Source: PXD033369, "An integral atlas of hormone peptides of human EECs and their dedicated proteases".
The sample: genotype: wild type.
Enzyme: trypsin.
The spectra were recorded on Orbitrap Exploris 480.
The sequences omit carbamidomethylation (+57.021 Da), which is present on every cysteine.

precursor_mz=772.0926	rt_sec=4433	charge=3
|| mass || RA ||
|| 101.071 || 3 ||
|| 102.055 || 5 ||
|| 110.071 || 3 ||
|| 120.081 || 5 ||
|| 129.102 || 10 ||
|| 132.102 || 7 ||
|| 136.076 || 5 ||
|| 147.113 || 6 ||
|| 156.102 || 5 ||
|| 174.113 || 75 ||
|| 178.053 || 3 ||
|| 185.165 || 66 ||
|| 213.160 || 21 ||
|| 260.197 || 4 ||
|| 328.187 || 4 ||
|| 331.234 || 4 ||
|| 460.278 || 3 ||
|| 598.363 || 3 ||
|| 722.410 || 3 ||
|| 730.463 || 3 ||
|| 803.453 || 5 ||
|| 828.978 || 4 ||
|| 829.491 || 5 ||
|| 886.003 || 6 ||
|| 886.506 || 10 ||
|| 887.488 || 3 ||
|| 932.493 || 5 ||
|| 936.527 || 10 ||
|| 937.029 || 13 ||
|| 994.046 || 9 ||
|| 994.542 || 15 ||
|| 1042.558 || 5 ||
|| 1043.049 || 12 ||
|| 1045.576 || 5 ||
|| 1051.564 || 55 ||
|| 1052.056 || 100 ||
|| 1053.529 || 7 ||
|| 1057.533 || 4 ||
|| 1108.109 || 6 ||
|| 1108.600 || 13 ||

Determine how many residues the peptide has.
20 residues.

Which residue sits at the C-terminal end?
K, that is, lysine.

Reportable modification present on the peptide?
No.

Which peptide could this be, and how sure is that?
{"VIDDTNITRLQLETEIEALK": 0.99}

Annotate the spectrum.
- 101.07: Imm-Q
- 102.06: Imm-E
- 129.10: y(1)-H2O
- 147.11: y(1)
- 185.17: a(2)
- 213.16: b(2)
- 260.20: y(2)
- 328.19: b(3)
- 331.23: y(3)
- 460.28: y(4)
- 803.45: y(7)
- 828.98: y(14)²⁺
- 886.00: y(15)²⁺
- 886.51: y(15)²⁺ iso1
- 932.49: y(8)
- 936.53: y(16)²⁺
- 937.03: y(16)²⁺ iso1
- 994.05: y(17)²⁺
- 994.54: y(17)²⁺ iso1
- 1042.56: y(18)-H2O²⁺
- 1043.05: y(18)-NH3²⁺
- 1045.58: y(9)
- 1051.56: y(18)²⁺